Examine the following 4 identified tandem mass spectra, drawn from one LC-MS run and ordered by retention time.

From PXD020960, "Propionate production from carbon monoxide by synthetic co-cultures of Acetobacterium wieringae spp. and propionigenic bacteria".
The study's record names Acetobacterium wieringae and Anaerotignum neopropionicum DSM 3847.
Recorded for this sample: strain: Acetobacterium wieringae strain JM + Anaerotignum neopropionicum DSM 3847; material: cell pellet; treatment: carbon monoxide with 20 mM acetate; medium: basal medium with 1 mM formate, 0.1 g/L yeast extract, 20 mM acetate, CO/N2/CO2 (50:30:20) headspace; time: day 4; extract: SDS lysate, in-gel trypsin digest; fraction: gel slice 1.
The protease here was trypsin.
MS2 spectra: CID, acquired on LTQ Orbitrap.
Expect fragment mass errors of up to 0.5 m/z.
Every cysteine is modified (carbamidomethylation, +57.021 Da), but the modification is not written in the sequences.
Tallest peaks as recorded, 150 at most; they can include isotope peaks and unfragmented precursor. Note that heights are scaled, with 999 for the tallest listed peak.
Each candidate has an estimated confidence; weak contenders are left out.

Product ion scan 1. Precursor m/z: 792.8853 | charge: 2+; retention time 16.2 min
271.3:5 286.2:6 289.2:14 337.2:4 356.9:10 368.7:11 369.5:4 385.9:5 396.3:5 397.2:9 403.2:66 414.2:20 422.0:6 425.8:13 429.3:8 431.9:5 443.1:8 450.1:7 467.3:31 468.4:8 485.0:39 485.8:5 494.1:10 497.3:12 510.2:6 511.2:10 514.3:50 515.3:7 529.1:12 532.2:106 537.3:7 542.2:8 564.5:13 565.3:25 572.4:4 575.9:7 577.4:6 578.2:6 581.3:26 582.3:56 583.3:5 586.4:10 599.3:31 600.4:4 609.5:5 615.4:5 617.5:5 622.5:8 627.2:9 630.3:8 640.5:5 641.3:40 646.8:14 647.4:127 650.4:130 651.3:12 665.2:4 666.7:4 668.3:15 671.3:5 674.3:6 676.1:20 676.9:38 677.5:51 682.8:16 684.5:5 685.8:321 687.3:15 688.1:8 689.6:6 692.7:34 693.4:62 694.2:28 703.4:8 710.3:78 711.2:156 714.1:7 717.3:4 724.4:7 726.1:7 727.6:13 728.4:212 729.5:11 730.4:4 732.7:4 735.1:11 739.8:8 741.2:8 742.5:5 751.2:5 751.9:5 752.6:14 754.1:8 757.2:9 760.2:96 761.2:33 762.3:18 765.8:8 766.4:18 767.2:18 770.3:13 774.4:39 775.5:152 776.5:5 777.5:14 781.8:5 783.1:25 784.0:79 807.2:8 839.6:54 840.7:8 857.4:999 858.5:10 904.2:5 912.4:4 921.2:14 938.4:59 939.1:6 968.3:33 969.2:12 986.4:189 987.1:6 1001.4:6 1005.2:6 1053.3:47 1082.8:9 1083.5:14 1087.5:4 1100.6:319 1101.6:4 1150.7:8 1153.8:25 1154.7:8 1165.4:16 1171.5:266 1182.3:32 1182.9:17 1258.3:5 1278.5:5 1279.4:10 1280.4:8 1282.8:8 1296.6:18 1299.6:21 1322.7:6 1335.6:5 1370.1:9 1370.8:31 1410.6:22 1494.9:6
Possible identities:
1. TIAQANEPLDENNR (confidence 99%)
Assignments: 403.2 = y3, 467.3 = b5-H2O, 468.4 = b5-H2O 13C, 514.3 = y4-H2O, 515.3 = y4-H2O 13C, 532.2 = y4, 581.3 = b6-H2O, 582.3 = b6-NH3, 583.3 = b6-NH3 13C, 599.3 = b6, 600.4 = b6 13C, 641.3 = y11-H2O 2+, 647.4 = y5, 650.4 = y11 2+, 676.9 = y12-H2O 2+, 685.8 = y12 2+, 710.3 = b7-H2O, 711.2 = b7-NH3, 728.4 = b7, 729.5 = b7 13C, 760.2 = y6, 761.2 = y6 13C, 784.0 = prec-H2O 2+, 857.4 = y7, 858.5 = y7 13C, 938.4 = b9, 968.3 = y8-H2O, 969.2 = y8-H2O 13C, 986.4 = y8, 1100.6 = y9, 1101.6 = y9 13C, 1171.5 = y10, 1299.6 = y11, 1410.6 = b13

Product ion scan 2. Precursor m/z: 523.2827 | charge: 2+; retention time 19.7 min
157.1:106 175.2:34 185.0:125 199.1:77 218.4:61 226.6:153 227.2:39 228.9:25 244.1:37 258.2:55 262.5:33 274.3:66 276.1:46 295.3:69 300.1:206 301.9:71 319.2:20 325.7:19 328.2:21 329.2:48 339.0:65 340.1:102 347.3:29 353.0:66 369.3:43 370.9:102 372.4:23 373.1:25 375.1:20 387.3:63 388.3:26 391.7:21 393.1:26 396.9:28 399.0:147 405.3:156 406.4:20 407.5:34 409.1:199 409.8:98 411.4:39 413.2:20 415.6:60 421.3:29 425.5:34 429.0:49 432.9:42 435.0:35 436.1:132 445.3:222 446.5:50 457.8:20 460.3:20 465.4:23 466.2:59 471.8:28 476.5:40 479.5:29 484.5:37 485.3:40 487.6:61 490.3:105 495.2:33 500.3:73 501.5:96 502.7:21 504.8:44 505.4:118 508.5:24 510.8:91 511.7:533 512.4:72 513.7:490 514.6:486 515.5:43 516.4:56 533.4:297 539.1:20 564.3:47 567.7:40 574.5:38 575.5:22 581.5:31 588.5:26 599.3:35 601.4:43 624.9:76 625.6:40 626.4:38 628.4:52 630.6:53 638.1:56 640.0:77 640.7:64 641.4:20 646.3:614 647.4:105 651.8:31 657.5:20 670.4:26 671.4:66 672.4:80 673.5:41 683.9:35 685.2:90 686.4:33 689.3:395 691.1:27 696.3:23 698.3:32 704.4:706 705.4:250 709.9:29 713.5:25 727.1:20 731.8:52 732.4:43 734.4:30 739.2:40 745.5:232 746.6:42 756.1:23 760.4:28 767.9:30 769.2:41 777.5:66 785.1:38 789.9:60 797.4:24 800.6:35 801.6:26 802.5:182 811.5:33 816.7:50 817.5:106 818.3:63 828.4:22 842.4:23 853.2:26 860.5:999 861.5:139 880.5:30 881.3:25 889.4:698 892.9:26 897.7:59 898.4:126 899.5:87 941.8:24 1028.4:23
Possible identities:
1. ALDVIQEEK with an M+1 precursor (confidence 99%)
Assignments: 157.1 = a2, 185.0 = b2, 276.1 = y2, 300.1 = b3, 405.3 = y3, 406.4 = y3 13C, 512.4 = b5, 513.7 = prec-H2O 2+, 533.4 = y4, 646.3 = y5, 647.4 = y5 13C, 745.5 = y6, 746.6 = y6 13C, 860.5 = y7, 861.5 = y7 13C, 898.4 = b8, 899.5 = b8 13C

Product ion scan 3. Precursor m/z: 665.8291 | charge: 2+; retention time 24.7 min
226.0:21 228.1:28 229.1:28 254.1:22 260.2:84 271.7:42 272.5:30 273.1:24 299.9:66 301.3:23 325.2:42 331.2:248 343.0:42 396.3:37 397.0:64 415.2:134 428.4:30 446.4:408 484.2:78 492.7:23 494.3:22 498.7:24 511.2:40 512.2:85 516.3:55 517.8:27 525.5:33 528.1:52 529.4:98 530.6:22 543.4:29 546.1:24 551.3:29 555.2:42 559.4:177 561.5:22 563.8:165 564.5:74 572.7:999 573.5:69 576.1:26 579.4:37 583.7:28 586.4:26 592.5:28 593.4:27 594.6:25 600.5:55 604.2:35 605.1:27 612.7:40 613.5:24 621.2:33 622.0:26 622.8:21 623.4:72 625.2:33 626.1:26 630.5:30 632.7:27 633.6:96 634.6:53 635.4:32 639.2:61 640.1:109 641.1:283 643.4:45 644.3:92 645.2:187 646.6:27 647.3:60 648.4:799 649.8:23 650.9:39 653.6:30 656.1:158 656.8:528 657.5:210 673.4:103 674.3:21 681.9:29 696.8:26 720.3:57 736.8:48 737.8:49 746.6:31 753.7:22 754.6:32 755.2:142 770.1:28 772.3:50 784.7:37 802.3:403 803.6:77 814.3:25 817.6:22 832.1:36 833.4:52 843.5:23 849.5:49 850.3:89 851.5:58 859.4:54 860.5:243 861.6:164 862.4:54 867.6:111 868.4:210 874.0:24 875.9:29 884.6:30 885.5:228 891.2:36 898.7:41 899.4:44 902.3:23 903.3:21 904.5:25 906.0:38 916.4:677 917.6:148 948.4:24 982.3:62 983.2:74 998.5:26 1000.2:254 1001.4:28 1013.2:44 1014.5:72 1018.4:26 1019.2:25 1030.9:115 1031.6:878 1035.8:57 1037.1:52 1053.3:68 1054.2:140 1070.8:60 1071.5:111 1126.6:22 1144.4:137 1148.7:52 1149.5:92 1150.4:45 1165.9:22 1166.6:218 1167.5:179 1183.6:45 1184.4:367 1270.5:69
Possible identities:
1. ADLN(+0.98)NENLDALK (confidence 90%)
2. ADLNN(+0.98)ENLDALK (confidence 5%)
Assignments for the leading candidate: 260.2 = y2, 331.2 = y3, 415.2 = b4, 446.4 = y4, 511.2 = b5-H2O, 512.2 = b5-NH3, 529.4 = b5, 530.6 = b5 13C, 559.4 = y5, 572.7 = y10 2+, 656.8 = prec-H2O 2+, 673.4 = y6, 674.3 = y6 13C, 755.2 = b7-NH3, 772.3 = b7, 802.3 = y7, 868.4 = b8-NH3, 885.5 = b8, 916.4 = y8, 917.6 = y8 13C, 1000.2 = b9, 1001.4 = b9 13C, 1031.6 = y9, 1071.5 = b10, 1126.6 = y10-H2O, 1144.4 = y10, 1166.6 = b11-H2O, 1184.4 = b11

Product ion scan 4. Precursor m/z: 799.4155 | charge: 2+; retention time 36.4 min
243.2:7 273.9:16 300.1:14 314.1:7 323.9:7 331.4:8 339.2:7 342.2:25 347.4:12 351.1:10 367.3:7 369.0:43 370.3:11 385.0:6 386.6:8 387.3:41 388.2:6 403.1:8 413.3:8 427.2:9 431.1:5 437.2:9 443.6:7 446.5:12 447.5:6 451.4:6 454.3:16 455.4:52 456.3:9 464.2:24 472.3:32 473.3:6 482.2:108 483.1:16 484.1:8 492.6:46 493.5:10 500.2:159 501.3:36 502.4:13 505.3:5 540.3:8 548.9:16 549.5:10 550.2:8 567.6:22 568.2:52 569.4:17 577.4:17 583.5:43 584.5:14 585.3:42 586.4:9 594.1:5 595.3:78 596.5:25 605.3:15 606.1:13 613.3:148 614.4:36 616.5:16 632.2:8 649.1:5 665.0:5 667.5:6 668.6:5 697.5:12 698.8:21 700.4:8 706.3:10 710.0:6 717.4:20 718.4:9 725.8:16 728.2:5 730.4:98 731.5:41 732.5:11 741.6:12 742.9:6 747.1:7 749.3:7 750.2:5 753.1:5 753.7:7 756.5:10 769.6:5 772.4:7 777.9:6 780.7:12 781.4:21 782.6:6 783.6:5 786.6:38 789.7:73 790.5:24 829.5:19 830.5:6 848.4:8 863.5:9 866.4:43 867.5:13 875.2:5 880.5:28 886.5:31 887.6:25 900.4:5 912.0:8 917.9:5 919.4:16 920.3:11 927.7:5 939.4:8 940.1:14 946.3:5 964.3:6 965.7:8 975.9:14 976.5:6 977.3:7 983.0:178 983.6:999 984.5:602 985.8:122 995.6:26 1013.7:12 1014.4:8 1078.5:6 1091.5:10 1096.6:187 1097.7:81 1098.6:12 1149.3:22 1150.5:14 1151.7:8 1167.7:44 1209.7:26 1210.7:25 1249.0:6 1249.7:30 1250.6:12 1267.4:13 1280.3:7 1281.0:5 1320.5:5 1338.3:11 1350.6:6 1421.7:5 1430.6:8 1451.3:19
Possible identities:
1. VSMLATDYTDGLALK (confidence 90%)
Assignments: 585.3 = b6-H2O, 586.4 = b6-H2O 13C, 880.5 = y8, 995.6 = y9, 1096.6 = y10, 1097.7 = y10 13C, 1167.7 = y11, 1249.7 = b12-H2O, 1250.6 = b12-H2O 13C